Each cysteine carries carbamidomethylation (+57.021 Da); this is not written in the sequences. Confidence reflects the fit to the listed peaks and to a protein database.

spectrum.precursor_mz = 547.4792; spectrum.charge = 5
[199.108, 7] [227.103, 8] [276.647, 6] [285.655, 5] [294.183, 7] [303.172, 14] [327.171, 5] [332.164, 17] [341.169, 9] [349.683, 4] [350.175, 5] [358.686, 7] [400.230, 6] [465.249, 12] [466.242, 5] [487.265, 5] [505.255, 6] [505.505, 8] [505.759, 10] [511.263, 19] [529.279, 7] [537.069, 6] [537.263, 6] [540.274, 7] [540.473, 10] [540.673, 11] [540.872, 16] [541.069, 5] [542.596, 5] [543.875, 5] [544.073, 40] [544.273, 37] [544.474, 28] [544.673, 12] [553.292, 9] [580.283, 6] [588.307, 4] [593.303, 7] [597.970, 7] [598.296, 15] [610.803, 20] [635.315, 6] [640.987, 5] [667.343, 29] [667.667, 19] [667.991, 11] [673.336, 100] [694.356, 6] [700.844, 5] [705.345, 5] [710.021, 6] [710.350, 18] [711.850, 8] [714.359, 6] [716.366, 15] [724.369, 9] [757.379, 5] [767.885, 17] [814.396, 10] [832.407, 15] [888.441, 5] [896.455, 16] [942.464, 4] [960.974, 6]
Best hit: RKN(deam)STQPEKESNLDRLNEQGNFK
Assignment confidence: 0.98
Chemical formula: C113H185N37O42 | Calculated mass: 2732.3478 Da | Protein match: E3 ubiquitin-protein ligase RBBP6 (RBBP6, Q7Z6E9) | Protein positions: 1419-1441 | Organism: Homo sapiens | Observed mass: 2732.360 Da | Order not shown by the fragments: R1-N3, R15-E18, G20-N21, F22-K23
Matched peaks:
m/z 199.11: int. PE-CO
m/z 227.10: int. PE
m/z 285.66: b5-H2O++
m/z 294.18: y2
m/z 349.68: b6-H2O++
m/z 350.18: b6-NH3++
m/z 358.69: b6++
m/z 400.23: b3
m/z 465.25: y4
m/z 466.24: y8-H2O++
m/z 487.27: b4
m/z 505.26: b13+++
m/z 543.88: precursor-H2O^5
m/z 544.07: precursor-NH3^5
m/z 544.27: precursor-NH3^5 M+1
m/z 544.47: precursor-NH3^5 M+2
m/z 544.67: precursor-NH3^5 M+3
m/z 553.29: y9++
m/z 588.31: b5
m/z 593.30: y5
m/z 597.97: y15+++
m/z 610.80: y10++
m/z 635.32: b11-NH3++
m/z 640.99: y16+++
m/z 667.34: y11++
m/z 673.34: y17+++
m/z 700.84: b12++
m/z 714.36: b18+++
m/z 716.37: b6
m/z 724.37: y12++
m/z 757.38: b13++
m/z 767.89: y13++
m/z 832.41: y14++
m/z 896.46: y15++
m/z 942.46: b8
m/z 960.97: y16++

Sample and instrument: Organism: Homo sapiens. Recorded for this sample: strain: HEK293T; material: cells. Digested with trypsin. Fragment ions were generated by HCD.